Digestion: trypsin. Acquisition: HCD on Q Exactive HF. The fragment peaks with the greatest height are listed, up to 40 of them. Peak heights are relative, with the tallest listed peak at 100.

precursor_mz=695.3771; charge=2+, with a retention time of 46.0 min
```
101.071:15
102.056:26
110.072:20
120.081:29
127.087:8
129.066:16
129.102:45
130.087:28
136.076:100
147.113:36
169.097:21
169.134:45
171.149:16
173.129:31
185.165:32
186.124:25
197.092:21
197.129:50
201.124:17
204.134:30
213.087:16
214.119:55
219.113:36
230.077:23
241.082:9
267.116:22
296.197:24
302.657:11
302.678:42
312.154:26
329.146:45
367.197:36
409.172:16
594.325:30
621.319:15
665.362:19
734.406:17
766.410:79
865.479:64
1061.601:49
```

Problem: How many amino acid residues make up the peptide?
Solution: It contains 14 residues.

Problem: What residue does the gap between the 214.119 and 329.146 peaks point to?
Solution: A residue mass of 115.027, that of aspartate (D), matches the observed gap of 115.027.

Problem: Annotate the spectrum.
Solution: 101.071 internal AG-CO, 129.066 internal AG, 129.102 y1-H2O, 130.087 y1-NH3, 136.076 imm. Y, 147.113 y1, 169.134 internal PV-CO, 173.129 internal VT-CO, 186.124 a2, 197.092 b2-NH3, 197.129 internal PV, 201.124 internal VT, 204.134 y2, 213.087 internal DP, 214.119 b2, 230.077 internal ND, 296.197 internal PVV, 312.154 internal DPV, 329.146 b3, 367.197 y3, 409.172 b4-NH3, 594.325 y6, 665.362 y7, 766.410 y8, 865.479 y9, 1061.601 y11

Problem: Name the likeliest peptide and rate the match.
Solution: VNDPVVTAGGIYGK (near certain)